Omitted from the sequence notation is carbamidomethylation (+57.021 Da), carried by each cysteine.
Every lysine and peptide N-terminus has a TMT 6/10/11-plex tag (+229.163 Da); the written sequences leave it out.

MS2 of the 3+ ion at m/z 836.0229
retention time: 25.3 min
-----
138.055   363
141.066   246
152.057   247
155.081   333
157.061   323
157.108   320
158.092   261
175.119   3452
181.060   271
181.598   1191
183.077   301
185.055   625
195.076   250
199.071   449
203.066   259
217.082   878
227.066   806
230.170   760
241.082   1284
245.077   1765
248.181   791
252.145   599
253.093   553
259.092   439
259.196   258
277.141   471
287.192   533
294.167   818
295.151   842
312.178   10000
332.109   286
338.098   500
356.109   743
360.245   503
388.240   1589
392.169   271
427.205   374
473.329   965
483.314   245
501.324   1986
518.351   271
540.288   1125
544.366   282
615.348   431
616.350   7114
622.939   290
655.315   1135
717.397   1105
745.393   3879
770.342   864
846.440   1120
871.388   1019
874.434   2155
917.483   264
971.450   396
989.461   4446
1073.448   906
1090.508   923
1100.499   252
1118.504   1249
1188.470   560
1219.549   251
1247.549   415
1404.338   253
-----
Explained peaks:
  175.12 y1 +R
  312.18 y2 +H
  427.21 y3 +D
  540.29 y4 +I
  655.32 y5 +D
  770.34 y6 +D
  871.39 y7 +T
  1073.45 y9 +SD
  1188.47 y10 +D
  287.19 b1 +G
  388.24 b2 +T
  501.32 b3 +L
  616.35 b4 +D
  745.39 b5 +E
  874.43 b6 +E
  989.46 b7 +D
  1118.50 b8 +E
  1247.55 b9 +E
  157.11 y1-H2O
  158.09 y1-NH3
  294.17 y2-H2O
  295.15 y2-NH3
  483.31 b3-H2O
  971.45 b7-H2O
  1100.50 b8-H2O
  259.20 a1
  360.25 a2
  473.33 a3
  717.40 a5
  846.44 a6
  1090.51 a8
  1219.55 a9
  185.06 internal DS-H2O
  199.07 internal DT-H2O
  203.07 internal DS
  217.08 internal DT
  227.07 internal DE-H2O
  241.08 internal EE-H2O
  245.08 internal DE
  253.09 internal DH
  259.09 internal EE
  332.11 internal DTD
  230.17 cleaved tag
Peptide call: GTLDEEDEEADSDTDDIDHR - confident
Elemental formula: C96[13C]4H153N26[15N]O48 | Neutral mass: 2505.047 Da

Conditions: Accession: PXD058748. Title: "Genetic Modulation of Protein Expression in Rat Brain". The biological source of the sample is Rattus norvegicus. Recorded for this sample: material: whole brain. The protease used was trypsin. The instrument in this experiment was Orbitrap Fusion; ions were fragmented by HCD.